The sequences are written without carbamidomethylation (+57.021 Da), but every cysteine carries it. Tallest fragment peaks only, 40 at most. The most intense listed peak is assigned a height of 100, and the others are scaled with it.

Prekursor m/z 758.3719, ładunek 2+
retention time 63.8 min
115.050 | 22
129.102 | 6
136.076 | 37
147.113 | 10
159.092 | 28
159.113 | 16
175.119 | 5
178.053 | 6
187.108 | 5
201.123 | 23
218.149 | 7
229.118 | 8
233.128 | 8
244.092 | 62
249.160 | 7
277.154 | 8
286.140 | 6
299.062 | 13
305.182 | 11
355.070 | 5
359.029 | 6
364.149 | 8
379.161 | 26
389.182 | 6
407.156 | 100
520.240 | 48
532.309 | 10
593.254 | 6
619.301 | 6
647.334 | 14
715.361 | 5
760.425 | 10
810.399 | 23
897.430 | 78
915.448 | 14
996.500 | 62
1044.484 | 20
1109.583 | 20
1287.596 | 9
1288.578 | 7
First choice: [+43.0058]-AEYLVSYDNLSAK
Probability correct: 0.90
Lower-ranked matches: none
Mods: carbamylation on the N-terminus; Calculated mass: 1514.7253 Da; Mass error: +2.6 ppm; Matched intensity: 77%; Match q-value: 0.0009; Source protein: Phycobilisome 32.1 kDa linker polypeptide, phycocyanin-associated, rod 2 (cpcC2, P73204); Position in protein: 244-256; Neutral mass: 1514.729 Da; Order taken from the database: N9-L10
Fragment annotation: 115.050 (b(1)), 129.102 (y(1)-H2O), 136.076 (immonium Y), 147.113 (y(1)), 159.113 (internal-VS-CO), 187.108 (internal-VS), 201.123 (y(2)-NH3), 218.149 (y(2)), 244.092 (b(2)), 249.160 (internal-YL-CO), 277.154 (internal-YL), 305.182 (y(3)), 379.161 (a(3)), 407.156 (b(3)), 520.240 (b(4)), 532.309 (y(5)), 647.334 (y(6)), 810.399 (y(7)), 897.430 (y(8)), 996.500 (y(9)), 1109.583 (y(10))

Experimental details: The sample originates from Synechocystis sp. PCC 6803 substr. GT-S. The study aims to model the structure of the cyanobacterial phycobilisome core and its coupling to the photosystems. Isolated phycobilisome core preparations were cross-linked with an isotope-coded cross-linker, and the cross-links were identified by mass spectrometry. The cross-link restraints were combined with homology modeling. Protein digestion was performed with trypsin. The instrument was Q Exactive HF.